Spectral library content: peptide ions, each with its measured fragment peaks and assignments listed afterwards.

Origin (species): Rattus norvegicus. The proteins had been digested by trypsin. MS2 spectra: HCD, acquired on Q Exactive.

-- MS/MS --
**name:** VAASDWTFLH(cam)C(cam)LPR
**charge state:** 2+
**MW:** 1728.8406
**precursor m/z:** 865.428
# ProductMz RelativeIntensity Ion
143.117 398 a2
147.113 434
159.092 327 imm. W
159.113 186
171.113 999 b2
173.128 280
175.119 546 y1
183.150 317 internal LP-CO
185.129 339
185.165 289
187.108 291
187.145 175
197.128 237
199.181 151
201.124 782
211.144 187 internal LP
214.120 152
215.102 274
215.139 295
226.155 429
229.118 748
242.150 289 b3
272.171 622 y2
300.816 176
314.172 585
315.170 214
329.185 143 b4
351.203 145
385.253 200 y3
427.257 157
444.207 178 b5
545.286 347 y4
576.279 141
643.822 149 y9++
644.326 255
653.374 169
739.366 691 y5
798.417 237
816.427 179
848.396 149
852.458 590 y6
853.446 165
944.492 302
974.533 173
991.474 207 b9
999.518 657 y7
1035.570 348
1053.523 294
1057.568 152
1088.552 140
1100.566 744 y8
1101.555 320
1133.542 182
1158.612 147
1185.560 179 b10
1204.571 452
1286.642 347 y9
1292.589 280
1317.564 198
1401.668 233 y10
1488.680 173
1594.819 202
1596.814 189
1597.868 156
Conf.: 90%